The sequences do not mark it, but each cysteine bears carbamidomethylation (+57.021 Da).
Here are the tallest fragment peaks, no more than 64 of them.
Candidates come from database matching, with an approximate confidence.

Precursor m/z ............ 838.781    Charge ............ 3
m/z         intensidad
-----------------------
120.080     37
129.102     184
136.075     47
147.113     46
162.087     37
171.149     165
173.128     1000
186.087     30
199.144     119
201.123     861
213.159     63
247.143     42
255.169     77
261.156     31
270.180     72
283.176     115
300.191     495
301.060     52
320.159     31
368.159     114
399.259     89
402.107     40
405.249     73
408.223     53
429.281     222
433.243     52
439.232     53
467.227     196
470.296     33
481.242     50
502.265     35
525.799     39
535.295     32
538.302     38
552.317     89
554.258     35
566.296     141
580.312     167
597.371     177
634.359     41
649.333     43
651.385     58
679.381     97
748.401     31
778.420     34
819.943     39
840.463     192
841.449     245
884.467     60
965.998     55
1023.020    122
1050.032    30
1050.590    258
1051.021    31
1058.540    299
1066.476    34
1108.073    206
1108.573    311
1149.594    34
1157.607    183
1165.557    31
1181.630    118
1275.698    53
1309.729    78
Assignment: SIVVANYEESIKMPINEPAPGKK
P(correct): 0.99
Alternatives: n/a
Modifications: none
Chemical formula: C112H184N28O35S
Calculated mass: 2513.3200 Da
Matched intensity: 72%
From protein: 4-hydroxyphenylpyruvate dioxygenase (HPD, P32754)
Protein positions: 226-248
Taxon: Homo sapiens
Measured neutral mass: 2513.321 Da
Labelled peaks:
a(2) 173.13
b(2) 201.12
b(3) 300.19
y(20)++ 13C 1108.57
y(19)++ 1058.54
y(10) 1050.59
y(4) 429.28
y(20)++ 1108.07
y(8) 840.46
y(1)-H2O 129.10
y(21)++ 1157.61
y(6) 597.37
VV-CO internal 171.15
y(18)++ 1023.02
VV internal 199.14
y(11) 1181.63
PGK internal 283.18
b(4) 399.26
y(12) 1309.73
VVA internal 270.18
IV internal 213.16
y(16)++ 884.47
y(17)++ 966.00
Y immonium 136.08
y(1) 147.11
y(15)++ 819.94
y(10)++ 525.80
b(5) 470.30
y(19)-NH3++ 1050.03
AN internal 186.09

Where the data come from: This sample is of Homo sapiens origin. Enzyme used for proteolysis: trypsin. Which fragmentation method? HCD.